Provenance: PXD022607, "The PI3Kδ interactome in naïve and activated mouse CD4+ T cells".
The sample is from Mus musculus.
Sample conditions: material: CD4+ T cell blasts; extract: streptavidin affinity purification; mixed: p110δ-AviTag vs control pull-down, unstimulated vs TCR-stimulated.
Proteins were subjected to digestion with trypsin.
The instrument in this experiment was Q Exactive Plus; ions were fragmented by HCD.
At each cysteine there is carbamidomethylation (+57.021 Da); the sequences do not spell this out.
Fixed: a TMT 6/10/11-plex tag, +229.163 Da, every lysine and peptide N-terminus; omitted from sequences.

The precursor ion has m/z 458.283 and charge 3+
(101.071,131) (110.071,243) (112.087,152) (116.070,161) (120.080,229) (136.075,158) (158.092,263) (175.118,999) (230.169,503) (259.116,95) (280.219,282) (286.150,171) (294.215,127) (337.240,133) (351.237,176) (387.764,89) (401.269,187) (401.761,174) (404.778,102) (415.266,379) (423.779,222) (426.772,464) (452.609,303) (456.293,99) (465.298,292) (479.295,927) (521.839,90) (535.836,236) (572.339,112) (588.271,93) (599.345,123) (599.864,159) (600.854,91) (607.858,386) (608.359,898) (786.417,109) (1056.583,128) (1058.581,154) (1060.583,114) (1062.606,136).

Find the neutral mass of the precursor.
First m/z − 1.00728, then × 3: 1371.827 Da.

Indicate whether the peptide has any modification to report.
No, there is none to report.

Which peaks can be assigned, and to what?
Q immonium: 101.071
R-NH3 immonium: 112.087
y1-NH3: 158.092
y1: 175.118
whole tag: 230.169
y2-NH3: 286.150
b1++: 294.215
b2++: 351.237
b3++: 415.266
precursor-NH3+++: 452.609
b4++: 479.295
b5++: 535.836
b6++: 599.864
y6: 786.417

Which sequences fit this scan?
1) KNQQLQR (99%)